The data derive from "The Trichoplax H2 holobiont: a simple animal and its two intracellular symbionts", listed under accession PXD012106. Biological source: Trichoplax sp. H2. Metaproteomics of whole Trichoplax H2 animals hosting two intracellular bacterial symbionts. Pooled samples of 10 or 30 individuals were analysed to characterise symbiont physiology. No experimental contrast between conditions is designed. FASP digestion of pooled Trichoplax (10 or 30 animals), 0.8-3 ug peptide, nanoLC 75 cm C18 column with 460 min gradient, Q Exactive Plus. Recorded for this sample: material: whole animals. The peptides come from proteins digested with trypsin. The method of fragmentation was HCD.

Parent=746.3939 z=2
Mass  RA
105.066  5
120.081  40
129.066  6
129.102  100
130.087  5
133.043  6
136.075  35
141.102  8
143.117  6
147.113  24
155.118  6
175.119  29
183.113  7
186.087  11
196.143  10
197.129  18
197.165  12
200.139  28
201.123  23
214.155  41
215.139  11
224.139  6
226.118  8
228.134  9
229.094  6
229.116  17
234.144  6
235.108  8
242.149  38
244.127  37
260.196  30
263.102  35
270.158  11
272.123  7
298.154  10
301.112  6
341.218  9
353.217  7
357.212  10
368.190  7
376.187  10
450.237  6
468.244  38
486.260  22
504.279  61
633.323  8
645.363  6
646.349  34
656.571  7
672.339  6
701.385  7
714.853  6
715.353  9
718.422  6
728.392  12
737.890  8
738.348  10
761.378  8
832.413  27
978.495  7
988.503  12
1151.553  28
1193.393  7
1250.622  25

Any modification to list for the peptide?
Yes, specifically deamidation on N8.

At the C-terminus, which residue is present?
Arginine, i.e. R.

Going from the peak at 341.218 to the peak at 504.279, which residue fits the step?
They sit 163.061 apart, and that matches tyrosine (Y) (residue mass 163.063).

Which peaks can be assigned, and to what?
175.119 (y1+ +R) | 646.349 (y6+) | 761.378 (y7+ +N(deam)) | 832.413 (y8+ +A) | 988.503 (y10+ +GV) | 1151.553 (y11+ +Y) | 1250.622 (y12+ +V) | 242.149 (b2+ +QI) | 341.218 (b3+ +V) | 504.279 (b4+ +Y) | 224.139 (b2-H2O+) | 214.155 (a2+) | 228.134 (int GVA) | 136.075 (immonium Y)

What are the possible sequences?
- QIVYGVAN(deam)AITGER (prob. 0.98)

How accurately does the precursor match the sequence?
Since the calculated m/z is 746.3937, the error works out to +0.2 ppm.

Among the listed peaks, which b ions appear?
b2, b3 and b4.

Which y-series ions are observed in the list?
y1, y6, y7, y8, y10, y11 and y12.

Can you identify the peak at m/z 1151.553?
Assignment for m/z 1151.553: y11+, i.e. the last 11 residues (YGVANAITGER), charge 1+.